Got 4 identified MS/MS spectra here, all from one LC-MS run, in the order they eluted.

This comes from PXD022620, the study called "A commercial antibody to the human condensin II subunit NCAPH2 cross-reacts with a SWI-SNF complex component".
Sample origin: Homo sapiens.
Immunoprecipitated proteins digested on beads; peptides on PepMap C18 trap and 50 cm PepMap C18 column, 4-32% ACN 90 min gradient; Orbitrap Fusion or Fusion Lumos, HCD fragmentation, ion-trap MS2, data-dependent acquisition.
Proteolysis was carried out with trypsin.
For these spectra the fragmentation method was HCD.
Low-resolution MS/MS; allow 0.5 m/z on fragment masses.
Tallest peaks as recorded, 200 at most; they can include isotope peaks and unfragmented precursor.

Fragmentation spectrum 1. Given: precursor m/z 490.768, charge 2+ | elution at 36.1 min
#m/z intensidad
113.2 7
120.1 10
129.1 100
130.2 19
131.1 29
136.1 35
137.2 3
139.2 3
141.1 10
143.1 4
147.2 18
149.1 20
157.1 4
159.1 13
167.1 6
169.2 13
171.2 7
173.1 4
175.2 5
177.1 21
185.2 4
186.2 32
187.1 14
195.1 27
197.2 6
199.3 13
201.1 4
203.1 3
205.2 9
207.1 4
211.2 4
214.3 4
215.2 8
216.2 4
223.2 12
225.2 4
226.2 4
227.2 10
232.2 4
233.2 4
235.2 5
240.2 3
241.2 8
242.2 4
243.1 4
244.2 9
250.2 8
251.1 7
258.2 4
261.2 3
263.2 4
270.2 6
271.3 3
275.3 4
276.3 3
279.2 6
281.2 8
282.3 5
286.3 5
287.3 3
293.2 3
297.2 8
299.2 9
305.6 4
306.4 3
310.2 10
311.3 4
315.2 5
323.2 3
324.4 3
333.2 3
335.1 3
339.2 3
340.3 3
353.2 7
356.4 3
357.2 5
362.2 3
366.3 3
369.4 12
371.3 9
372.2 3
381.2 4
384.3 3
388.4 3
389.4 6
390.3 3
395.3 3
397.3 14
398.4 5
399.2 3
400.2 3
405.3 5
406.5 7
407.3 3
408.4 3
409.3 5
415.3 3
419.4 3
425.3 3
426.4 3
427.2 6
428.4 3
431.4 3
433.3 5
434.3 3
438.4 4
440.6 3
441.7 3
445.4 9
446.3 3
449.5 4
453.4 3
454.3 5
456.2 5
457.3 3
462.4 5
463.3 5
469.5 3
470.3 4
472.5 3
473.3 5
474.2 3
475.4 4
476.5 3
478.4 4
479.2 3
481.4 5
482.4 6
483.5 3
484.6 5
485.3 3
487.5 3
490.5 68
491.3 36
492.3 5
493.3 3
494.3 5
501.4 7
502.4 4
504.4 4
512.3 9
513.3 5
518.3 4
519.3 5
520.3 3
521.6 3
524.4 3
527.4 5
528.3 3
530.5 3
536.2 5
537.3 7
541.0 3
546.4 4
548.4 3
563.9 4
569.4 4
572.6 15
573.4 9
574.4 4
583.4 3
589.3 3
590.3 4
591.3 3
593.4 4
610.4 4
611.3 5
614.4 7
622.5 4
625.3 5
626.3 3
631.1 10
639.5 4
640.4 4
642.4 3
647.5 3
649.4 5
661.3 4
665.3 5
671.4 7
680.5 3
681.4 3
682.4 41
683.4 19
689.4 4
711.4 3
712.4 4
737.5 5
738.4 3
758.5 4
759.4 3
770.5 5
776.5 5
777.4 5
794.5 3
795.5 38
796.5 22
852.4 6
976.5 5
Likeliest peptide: GKIGLDFCK (strong)
Peak assignments: 120.1 [imm(F)], 129.1 [y_1-18], 147.2 [y_1], 169.2 [b_2-17], 186.2 [b_2], 250.2 [y_2], 281.2 [b_3-18], 299.2 [b_3], 356.4 [b_4], 397.3 [y_3], 398.4 [y_3 iso1], 512.3 [y_4], 625.3 [y_5], 682.4 [y_6], 683.4 [y_6 iso1], 795.5 [y_7], 796.5 [y_7 iso1]

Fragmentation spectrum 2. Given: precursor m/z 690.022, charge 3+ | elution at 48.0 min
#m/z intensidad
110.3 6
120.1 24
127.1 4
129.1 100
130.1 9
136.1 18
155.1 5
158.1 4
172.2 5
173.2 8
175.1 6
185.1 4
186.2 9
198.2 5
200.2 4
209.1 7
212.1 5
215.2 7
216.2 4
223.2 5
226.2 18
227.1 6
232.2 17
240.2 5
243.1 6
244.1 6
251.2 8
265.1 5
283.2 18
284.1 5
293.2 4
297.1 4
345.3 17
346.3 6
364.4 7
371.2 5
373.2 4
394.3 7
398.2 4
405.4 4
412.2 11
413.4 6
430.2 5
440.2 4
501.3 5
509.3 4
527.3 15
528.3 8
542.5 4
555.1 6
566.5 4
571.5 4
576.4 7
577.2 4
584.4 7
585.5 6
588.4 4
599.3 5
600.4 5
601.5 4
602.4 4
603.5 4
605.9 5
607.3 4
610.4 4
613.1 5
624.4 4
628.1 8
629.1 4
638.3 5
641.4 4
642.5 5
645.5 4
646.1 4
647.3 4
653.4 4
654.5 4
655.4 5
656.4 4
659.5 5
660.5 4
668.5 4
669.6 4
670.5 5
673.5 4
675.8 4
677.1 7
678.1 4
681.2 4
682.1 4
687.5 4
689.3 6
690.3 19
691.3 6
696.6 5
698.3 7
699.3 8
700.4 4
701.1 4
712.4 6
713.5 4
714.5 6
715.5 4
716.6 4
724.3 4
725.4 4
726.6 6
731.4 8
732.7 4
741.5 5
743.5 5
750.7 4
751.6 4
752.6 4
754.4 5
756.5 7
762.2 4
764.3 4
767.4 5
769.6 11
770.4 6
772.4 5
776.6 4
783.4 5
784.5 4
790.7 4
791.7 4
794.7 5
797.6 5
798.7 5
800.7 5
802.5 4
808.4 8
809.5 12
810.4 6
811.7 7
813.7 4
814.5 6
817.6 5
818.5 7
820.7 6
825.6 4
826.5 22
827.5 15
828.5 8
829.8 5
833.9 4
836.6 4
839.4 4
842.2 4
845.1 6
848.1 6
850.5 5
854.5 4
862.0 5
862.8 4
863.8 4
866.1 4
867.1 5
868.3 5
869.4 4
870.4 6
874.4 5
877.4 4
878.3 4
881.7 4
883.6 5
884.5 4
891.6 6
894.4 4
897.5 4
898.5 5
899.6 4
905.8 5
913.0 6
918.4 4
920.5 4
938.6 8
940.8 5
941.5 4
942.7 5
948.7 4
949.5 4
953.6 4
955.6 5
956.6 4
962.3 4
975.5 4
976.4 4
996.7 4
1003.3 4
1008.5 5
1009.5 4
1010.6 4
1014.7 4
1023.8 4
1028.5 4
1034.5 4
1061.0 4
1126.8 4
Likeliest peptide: EQLTEHLCTIIQQNELR (strong)
Peak assignments: 175.1 [y_1], 186.2 [b_3^2], 371.2 [b_3], 769.6 [b_13^2], 826.5 [b_14^2], 938.6 [b_16-18^2]

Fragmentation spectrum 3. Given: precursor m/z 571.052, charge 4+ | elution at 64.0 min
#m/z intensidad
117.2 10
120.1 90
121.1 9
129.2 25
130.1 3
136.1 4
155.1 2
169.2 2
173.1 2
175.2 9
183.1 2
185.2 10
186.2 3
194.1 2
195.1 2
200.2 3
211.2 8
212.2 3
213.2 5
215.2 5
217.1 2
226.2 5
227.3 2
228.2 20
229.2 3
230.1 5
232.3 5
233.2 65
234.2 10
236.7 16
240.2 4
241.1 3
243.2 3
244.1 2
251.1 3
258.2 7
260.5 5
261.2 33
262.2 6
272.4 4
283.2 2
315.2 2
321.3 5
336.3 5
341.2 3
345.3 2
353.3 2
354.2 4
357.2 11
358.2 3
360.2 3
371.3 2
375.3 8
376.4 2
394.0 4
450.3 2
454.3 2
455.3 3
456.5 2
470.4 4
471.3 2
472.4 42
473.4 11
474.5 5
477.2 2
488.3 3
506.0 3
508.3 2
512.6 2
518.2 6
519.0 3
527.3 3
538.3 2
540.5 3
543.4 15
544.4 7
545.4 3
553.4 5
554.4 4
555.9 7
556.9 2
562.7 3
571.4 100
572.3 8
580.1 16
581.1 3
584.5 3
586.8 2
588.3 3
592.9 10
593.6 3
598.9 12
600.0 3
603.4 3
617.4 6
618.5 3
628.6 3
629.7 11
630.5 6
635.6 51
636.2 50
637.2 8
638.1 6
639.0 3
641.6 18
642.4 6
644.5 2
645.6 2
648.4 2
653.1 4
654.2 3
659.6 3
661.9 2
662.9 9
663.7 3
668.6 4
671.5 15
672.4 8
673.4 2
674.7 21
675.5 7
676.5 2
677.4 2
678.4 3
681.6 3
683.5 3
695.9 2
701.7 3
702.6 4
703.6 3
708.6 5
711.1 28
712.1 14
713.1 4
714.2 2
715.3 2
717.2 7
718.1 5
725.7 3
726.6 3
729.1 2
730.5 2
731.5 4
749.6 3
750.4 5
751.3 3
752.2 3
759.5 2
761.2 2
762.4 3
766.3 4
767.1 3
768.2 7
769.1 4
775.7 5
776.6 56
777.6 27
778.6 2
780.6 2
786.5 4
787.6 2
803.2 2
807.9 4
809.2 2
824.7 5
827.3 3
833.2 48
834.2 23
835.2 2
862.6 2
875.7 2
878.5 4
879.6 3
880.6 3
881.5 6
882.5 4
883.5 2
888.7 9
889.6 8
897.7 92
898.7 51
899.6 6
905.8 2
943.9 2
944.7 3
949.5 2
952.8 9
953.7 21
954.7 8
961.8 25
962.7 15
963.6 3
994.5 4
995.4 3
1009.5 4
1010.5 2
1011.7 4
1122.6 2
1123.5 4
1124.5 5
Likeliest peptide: FLVQEIMFDRCLDKAPTVR (strong)
Peak assignments: 120.1 [imm(F)], 175.2 [y_1], 233.2 [a_2], 236.7 [y_4^2], 261.2 [b_2], 357.2 [y_3-18], 360.2 [b_3], 375.3 [y_3], 376.4 [y_3 iso1], 472.4 [y_4], 473.4 [y_4 iso1], 488.3 [b_4], 543.4 [y_5], 544.4 [y_5 iso1], 580.1 [y_10^2], 598.9 [y_15^3], 617.4 [b_5], 618.5 [b_5 iso1], 641.6 [y_16^3], 671.5 [y_6], 672.4 [y_6 iso1], 674.7 [y_17^3], 711.1 [y_12^2], 730.5 [b_6], 776.6 [y_13^2], 786.5 [y_7], 787.6 [y_7 iso1], 833.2 [y_14^2], 888.7 [y_15-18^2], 897.7 [y_15^2], 961.8 [y_16^2]

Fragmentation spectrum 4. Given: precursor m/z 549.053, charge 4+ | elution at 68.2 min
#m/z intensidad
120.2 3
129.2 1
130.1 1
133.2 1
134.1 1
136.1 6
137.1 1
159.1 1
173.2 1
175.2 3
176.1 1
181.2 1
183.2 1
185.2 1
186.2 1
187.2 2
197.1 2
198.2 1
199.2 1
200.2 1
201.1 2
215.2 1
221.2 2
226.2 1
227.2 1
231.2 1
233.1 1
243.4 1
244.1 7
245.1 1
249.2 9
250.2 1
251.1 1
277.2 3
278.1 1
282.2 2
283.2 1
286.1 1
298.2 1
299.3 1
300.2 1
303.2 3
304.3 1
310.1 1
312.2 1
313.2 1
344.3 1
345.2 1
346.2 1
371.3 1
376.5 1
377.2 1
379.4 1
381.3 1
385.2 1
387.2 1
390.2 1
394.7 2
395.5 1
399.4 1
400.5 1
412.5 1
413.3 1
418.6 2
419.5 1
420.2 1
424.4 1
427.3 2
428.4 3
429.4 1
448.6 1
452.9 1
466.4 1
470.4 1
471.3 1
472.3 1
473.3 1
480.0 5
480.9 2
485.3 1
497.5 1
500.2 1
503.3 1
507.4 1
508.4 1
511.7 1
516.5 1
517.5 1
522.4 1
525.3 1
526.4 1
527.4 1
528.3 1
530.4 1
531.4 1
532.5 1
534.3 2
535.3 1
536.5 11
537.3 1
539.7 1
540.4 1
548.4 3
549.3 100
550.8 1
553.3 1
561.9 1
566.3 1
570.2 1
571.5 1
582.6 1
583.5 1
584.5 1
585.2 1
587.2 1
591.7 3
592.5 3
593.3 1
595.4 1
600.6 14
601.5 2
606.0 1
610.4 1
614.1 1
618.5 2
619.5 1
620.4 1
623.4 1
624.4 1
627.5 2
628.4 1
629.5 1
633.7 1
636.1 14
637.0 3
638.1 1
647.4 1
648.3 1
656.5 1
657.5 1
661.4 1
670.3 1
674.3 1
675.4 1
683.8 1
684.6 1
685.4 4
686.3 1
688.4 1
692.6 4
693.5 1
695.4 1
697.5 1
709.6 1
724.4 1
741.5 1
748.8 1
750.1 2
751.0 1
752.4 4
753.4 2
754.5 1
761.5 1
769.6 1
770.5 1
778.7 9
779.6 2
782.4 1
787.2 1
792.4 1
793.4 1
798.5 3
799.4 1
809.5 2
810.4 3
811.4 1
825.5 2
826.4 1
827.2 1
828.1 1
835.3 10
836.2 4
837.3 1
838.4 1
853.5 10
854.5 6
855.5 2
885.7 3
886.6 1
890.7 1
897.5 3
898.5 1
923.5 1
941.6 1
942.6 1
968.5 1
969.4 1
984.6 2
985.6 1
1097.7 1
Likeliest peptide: YIFTLGDIAQLCPARVEKR (strong)
Peak assignments: 120.2 [imm(F)], 136.1 [imm(Y)], 175.2 [y_1], 249.2 [a_2], 277.2 [b_2], 286.1 [y_2-17], 303.2 [y_2], 428.4 [y_7^2], 480.0 [y_8^2], 525.3 [b_4], 531.4 [y_4], 536.5 [y_9^2], 600.6 [y_10^2], 618.5 [b_11^2], 636.1 [y_11^2], 692.6 [y_12^2], 695.4 [b_6], 750.1 [y_13^2], 778.7 [y_14^2], 810.4 [b_7], 811.4 [b_7 iso1], 835.3 [y_15^2], 885.7 [y_16^2], 923.5 [b_8]